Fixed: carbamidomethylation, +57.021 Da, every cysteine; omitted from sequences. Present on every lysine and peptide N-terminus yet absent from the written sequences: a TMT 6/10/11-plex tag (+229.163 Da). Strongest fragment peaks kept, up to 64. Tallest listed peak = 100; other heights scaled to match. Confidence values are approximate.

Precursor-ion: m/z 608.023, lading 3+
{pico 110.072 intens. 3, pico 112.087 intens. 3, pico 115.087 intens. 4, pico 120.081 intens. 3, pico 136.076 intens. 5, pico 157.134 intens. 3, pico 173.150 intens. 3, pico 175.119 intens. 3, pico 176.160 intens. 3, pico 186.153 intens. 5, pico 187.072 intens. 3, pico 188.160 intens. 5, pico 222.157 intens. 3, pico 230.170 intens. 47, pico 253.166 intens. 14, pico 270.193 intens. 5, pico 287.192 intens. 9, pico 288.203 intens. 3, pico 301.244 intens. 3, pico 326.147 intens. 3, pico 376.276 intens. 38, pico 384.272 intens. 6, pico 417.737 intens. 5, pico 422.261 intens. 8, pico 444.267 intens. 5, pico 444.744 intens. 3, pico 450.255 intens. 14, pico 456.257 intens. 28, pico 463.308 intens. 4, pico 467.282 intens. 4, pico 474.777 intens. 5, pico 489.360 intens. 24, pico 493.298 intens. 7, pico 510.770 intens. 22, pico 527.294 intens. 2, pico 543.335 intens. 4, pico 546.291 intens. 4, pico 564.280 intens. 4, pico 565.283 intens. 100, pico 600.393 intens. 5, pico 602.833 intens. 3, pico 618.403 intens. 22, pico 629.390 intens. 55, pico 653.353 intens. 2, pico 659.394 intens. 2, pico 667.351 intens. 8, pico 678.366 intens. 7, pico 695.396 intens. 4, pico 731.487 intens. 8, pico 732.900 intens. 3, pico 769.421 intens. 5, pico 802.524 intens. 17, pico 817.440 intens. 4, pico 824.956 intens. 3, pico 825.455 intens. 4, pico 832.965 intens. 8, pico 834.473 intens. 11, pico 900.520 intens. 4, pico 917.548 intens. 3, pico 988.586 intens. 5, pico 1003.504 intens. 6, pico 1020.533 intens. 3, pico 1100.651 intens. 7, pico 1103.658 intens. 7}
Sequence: GYDLRADAIEIK
Reliability: confident, 99%
Elemental formula: C76[13C]8H138N18[15N]2O24; Calculated monoisotopic mass: 1821.0402 Da; Backbone bonds with an ion: 11 of 11; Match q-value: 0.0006; Protein match: Nebulin (Neb, A0A571BF58); Residues: 4222-4233; Organism: Mus musculus; Neutral mass: 1821.047 Da; Order not fixed by the main ion series: none
Fragment assignments: 376.276 (y1), 489.360 (y2), 618.403 (y3), 731.487 (y4), 802.524 (y5), 917.548 (y6), 988.586 (y7), 629.390 (y9++), 287.192 (b1), 450.255 (b2), 565.283 (b3), 678.366 (b4), 834.473 (b5), 417.737 (b5++), 1020.533 (b7), 510.770 (b7++), 546.291 (b8++), 602.833 (b9++), 667.351 (b10++), 600.393 (y3-H2O), 900.520 (y6-NH3), 817.440 (b5-NH3), 444.744 (b6-NH3++), 1003.504 (b7-NH3), 422.261 (a2), 187.072 (int(AD)), 270.193 (int(LR)), 456.257 (int(DLRA)), 112.087 (immonium R-NH3), 136.076 (immonium Y), 230.170 (whole tag)

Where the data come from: Organism: Mus musculus. The sample: strain: C57BL/6 background; material: tibialis anterior muscle; health: mixed: healthy and Duchenne muscular dystrophy models; time: 16 weeks of age; multiplexed genotypes: wild type, mdx, mdx52 (3 mice each); fraction: IEF fraction 48. Proteolytic enzyme: trypsin. The instrument was Q Exactive, and the fragmentation method was HCD.